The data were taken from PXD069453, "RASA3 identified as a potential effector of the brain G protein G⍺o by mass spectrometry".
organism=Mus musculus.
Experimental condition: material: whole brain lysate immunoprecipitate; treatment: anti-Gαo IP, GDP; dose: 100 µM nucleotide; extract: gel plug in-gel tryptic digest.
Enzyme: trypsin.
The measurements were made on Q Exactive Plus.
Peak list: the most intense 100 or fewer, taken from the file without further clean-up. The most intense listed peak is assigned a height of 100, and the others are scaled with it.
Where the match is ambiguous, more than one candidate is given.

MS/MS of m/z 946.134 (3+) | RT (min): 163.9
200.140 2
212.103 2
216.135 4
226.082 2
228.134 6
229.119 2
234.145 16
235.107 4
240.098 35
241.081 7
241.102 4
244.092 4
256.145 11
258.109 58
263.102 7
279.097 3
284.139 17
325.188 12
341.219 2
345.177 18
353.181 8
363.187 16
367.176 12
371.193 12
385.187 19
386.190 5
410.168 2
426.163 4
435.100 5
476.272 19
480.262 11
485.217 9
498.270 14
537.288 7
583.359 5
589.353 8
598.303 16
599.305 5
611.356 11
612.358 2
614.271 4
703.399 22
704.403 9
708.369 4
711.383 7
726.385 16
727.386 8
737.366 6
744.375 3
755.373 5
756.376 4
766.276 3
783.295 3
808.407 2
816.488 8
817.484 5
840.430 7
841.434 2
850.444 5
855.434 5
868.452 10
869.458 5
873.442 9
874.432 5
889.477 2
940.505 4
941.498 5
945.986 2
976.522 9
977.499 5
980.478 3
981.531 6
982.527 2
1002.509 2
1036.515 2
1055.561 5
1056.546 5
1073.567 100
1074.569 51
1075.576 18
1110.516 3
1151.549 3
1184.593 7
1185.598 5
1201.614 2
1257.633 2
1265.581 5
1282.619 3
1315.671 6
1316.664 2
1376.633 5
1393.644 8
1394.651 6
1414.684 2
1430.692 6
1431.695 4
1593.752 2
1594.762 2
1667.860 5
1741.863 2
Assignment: EQIPWTLIDFYDNQPC(cam)INLIESK
Estimated probability: 99%
Mods: carbamidomethylation on C16 | Elemental formula: C129H194N30O40S | Backbone bonds with an ion: 17 of 22 | Order not shown by the fragments: E1-Q2, P4-T6, D9-F10, S22-K23
Peak identities: int(IN-CO) = 200.140; y2-H2O = 216.135; int(IN) = 228.134; int(ID) = 229.119; y2 = 234.145; int(DF-CO) = 235.107; b2-H2O = 240.098; b2-NH3 = 241.081; b2-H2O iso1 = 241.102; int(PW-CO) = 256.145; b2 = 258.109; int(DF) = 263.102; int(YD) = 279.097; int(PW) = 284.139; int(INL) = 341.219; y3-H2O = 345.177; b3-H2O = 353.181; y3 = 363.187; int(PWT-H2O) = 367.176; b3 = 371.193; int(PWT) = 385.187; int(PWT) iso1 = 386.190; int(DFY) = 426.163; y4 = 476.272; int(PC(cam)IN) = 485.217; int(IPWT) = 498.270; y9²⁺ = 537.288; y5 = 589.353; int(PC(cam)INL) = 598.303; int(PC(cam)INL) iso1 = 599.305; int(PWTLI) = 611.356; int(PWTLI) iso1 = 612.358; y6 = 703.399; y6 iso1 = 704.403; int(PC(cam)INLI) = 711.383; int(PWTLID) = 726.385; int(PWTLID) iso1 = 727.386; b6-H2O = 737.366; b6 = 755.373; b6 iso1 = 756.376; y7 = 816.488; y7 iso1 = 817.484; b7-H2O = 850.444; b7 = 868.452; b7 iso1 = 869.458; y8 = 976.522; b8 = 981.531; b8 iso1 = 982.527; y9-H2O = 1055.561; y9-NH3 = 1056.546; y9 = 1073.567; y9 iso1 = 1074.569; y9 iso2 = 1075.576; y10-NH3 = 1184.593; y10-NH3 iso1 = 1185.598; y10 = 1201.614; y11 = 1315.671; y11 iso1 = 1316.664; y12 = 1430.692; y12 iso1 = 1431.695; y13 = 1593.752; y13 iso1 = 1594.762